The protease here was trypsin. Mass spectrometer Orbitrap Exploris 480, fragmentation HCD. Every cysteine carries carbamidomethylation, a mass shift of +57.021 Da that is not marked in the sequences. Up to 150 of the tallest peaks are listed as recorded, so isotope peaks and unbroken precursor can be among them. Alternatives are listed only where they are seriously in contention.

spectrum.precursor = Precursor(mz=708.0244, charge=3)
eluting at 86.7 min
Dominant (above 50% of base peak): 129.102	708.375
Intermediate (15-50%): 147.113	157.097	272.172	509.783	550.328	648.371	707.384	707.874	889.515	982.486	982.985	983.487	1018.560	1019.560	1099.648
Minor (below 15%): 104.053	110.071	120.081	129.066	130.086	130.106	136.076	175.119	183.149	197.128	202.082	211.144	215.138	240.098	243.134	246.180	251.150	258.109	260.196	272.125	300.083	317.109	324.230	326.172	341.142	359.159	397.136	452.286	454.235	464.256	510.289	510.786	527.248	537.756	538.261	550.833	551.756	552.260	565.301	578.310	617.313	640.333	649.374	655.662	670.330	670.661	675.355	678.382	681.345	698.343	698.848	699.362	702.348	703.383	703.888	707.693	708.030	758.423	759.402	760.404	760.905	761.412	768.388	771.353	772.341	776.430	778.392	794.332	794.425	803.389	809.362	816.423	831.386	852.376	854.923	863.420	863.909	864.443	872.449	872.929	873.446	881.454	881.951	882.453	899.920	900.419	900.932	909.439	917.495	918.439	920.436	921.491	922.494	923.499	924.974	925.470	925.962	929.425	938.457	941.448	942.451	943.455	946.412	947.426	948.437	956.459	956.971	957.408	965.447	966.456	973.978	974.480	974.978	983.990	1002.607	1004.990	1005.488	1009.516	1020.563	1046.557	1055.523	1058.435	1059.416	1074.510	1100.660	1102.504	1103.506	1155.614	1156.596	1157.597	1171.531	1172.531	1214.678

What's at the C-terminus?
The residue is lysine (K).

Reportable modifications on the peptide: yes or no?
No modification to report.

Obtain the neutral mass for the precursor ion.
It is 2121.051 Da, since (m/z − 1.00728) × 3 gives that value.

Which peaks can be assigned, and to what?
y1 +K at 147.113; y2 +L at 260.196; y5 +EEY at 681.345; y6 +I at 794.425; y8 +SQ at 1009.516; y15^2 at 899.920; y16^2 +L at 956.459; y17^2 +P at 1004.990; y17^3 at 670.330; b2 +IP at 211.144; b3 +L at 324.230; y1-H2O at 129.102; y1-NH3 at 130.086; y6-H2O at 776.430; a2 at 183.149; prec-NH3^3 at 702.348; imm(Y) at 136.076; y1-H2O isotope at 130.106; y17^3 isotope at 670.661; y15^2 isotope at 900.419; y17^2 isotope at 1005.488

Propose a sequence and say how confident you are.
IPLNESKDDTSQIEEYLK (confident, 99%)